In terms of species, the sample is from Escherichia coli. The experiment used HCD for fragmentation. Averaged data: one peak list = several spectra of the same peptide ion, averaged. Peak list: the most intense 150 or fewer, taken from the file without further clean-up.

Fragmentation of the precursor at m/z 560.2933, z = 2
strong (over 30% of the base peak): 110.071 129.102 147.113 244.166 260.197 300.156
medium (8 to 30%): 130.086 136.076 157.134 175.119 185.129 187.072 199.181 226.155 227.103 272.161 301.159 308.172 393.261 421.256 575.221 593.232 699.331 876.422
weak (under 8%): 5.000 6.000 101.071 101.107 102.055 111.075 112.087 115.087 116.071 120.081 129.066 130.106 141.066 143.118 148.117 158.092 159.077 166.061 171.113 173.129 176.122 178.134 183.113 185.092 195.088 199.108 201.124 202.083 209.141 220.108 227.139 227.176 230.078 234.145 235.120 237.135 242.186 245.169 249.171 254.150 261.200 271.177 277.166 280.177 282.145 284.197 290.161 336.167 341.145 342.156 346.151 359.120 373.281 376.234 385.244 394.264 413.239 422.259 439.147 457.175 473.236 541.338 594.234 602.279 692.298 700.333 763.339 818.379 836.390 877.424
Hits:
* IAVHPENDPK, probability 99%
PTMs: none; Calculated monoisotopic mass: 1118.5720 Da; Matched intensity: 59%; Organism: Escherichia coli
Assignments: {"101.107": "Imm-K", "102.055": "Imm-E", "110.071": "Imm-H", "111.075": "Imm-H iso1", "129.102": "y1-18", "130.086": "y1-17", "130.106": "y1-18 iso1", "143.118": "int(AV-28)", "147.113": "y1", "148.117": "y1 iso1", "157.134": "a2", "171.113": "int(AV)", "185.129": "b2", "199.108": "int(PE-28)", "202.083": "int(ND-28)", "209.141": "int(VH-28)", "226.155": "y2-18", "227.103": "int(PE)", "227.139": "y2-17", "230.078": "int(ND)", "235.120": "int(HP)", "237.135": "int(VH)", "244.166": "y2", "245.169": "y2 iso1", "284.197": "b3", "308.172": "int(AVH)", "341.145": "int(PEN)", "359.120": "int(END)", "393.261": "a4", "394.264": "a4 iso1", "421.256": "b4", "422.259": "b4 iso1", "473.236": "y4", "602.279": "y5", "699.331": "y6", "700.333": "y6 iso1", "818.379": "y7-18", "836.390": "y7", "876.422": "b8", "877.424": "b8 iso1"}